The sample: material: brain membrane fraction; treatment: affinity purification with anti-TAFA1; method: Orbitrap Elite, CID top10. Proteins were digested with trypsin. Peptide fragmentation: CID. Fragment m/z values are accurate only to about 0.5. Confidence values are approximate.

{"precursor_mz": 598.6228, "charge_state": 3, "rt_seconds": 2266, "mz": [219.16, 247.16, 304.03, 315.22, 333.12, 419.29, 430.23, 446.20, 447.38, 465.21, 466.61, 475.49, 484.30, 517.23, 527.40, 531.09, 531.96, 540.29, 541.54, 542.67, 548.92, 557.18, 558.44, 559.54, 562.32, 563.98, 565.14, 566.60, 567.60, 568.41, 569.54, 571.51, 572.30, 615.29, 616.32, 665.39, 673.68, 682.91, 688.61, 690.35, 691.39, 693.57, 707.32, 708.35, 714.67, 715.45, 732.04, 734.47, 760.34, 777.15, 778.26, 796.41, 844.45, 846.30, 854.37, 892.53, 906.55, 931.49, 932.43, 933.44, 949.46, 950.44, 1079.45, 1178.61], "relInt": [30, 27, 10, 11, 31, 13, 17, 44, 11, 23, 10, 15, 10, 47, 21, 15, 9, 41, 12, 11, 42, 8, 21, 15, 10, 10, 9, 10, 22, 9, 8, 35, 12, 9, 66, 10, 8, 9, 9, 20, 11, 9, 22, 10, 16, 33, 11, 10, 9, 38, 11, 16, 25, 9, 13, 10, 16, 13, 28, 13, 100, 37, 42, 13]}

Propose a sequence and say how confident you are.
TTYVNQNEEVVSDPAK
Confidence in the match: very high

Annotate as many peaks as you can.
| m/z | ion |
|---|---|
| 315.22 | y3 |
| 430.23 | y4 |
| 465.21 | b4 |
| 517.23 | y5 |
| 540.29 | b9(2+) |
| 616.32 | y6 |
| 665.39 | y12(2+) |
| 682.91 | b12(2+) |
| 707.32 | b6 |
| 708.35 | b6 iso1 |
| 715.45 | y7 |
| 796.41 | y14(2+) |
| 844.45 | y8 |
| 932.43 | b8-H2O |
| 933.44 | b8-H2O iso1 |
| 1079.45 | b9 |
| 1178.61 | b10 |

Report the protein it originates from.
Voltage-gated inwardly rectifying potassium channel KCNH7 (Kcnh7, Q9ER47, Mus musculus), residues 472 to 487 (shared; other genes: 1).

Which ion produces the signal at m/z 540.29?
m/z: 540.29 | Ion: b9(2+) | Description: the first 9 residues (TTYVNQNEE), charge 2+

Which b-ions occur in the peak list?
b4, b6, b9, b10 and b12.

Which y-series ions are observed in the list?
y3, y4, y5, y6, y7, y8, y12 and y14.